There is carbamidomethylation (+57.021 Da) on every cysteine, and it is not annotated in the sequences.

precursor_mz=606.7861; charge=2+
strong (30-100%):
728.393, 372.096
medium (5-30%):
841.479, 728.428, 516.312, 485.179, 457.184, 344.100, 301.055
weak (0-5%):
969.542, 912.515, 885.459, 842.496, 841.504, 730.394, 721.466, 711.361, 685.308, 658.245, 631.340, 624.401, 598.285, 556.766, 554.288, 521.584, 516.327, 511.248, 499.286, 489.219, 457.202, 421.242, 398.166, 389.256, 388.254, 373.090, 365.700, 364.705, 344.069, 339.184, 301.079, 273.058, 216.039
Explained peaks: 388.254 is y4 | 516.312 is y5 +Q | 631.340 is y6 +D | 728.393 is y7 +P | 841.479 is y8 +L | 421.242 is y8++ | 912.515 is y9 +A | 969.542 is y10 +G | 301.055 is b2 +Y[Phospho]G | 372.096 is b3 +A | 485.179 is b4 +L | 499.286 is y5-NH3 | 711.361 is y7-NH3 | 216.039 is a1 | 344.100 is a3 | 457.184 is a4 | 398.166 is internal PDQG | 511.248 is internal PDQGI
Best match: Y[Phospho]GALPDQGIAK, 99%
Precursor mass error: -0.9 ppm; Backbone bonds with an ion: 7 of 10; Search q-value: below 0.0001; Protein match: Immunoglobulin-binding protein 1 (IGBP1, P78318); Protein's organism: Homo sapiens; Observed mass: 1211.558 Da; Order not shown by the fragments: G8-K11

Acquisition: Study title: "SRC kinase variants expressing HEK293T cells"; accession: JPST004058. Taxon: Homo sapiens. Recorded for this sample: strain: HEK293T; material: cell lysate; extract: TiO2 phosphopeptide enrichment. The protein sample was treated with trypsin for digestion.